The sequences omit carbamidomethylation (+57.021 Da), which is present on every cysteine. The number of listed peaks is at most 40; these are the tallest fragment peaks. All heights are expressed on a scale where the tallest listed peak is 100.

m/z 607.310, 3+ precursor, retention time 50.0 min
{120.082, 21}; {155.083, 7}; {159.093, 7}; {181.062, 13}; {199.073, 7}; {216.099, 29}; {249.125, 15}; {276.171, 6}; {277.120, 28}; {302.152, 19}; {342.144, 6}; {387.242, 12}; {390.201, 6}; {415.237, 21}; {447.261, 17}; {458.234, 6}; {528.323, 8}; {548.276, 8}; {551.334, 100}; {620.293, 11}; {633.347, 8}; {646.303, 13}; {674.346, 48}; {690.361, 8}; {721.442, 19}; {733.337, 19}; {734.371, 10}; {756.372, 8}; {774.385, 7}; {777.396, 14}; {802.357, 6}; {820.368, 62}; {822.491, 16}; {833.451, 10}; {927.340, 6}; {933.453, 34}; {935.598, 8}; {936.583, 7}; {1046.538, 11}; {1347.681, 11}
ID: SQGSIPGFLISSGMSSHK
Confidence: highly likely, 90%
Modifications: none | Elemental formula: C78H126N22O26S | Bond coverage: 7 of 17 | Protein match: Transcription initiation factor TFIID subunit 7-like (TAF7L, Q5H9L4) | Protein's organism: Homo sapiens | Order taken from the database: S1-Q2, G3-I5, P6-F8, G13-K18
Fragment annotation: 820.368 y8, 674.346 y13^2+, 933.453 y9, 216.099 b2, 120.082 Imm-F, 415.237 internal IPGF, 733.337 y7, 302.152 internal PGF, 646.303 y6, 1046.538 y10, 1347.681 y13, 528.323 internal PGFLI, 756.372 b8-H2O, 774.385 b8, 155.083 internal PG, 199.073 b2-NH3, 802.357 y8-H2O, 342.144 b4-H2O

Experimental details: Organism: Homo sapiens. The fragments were produced by HCD.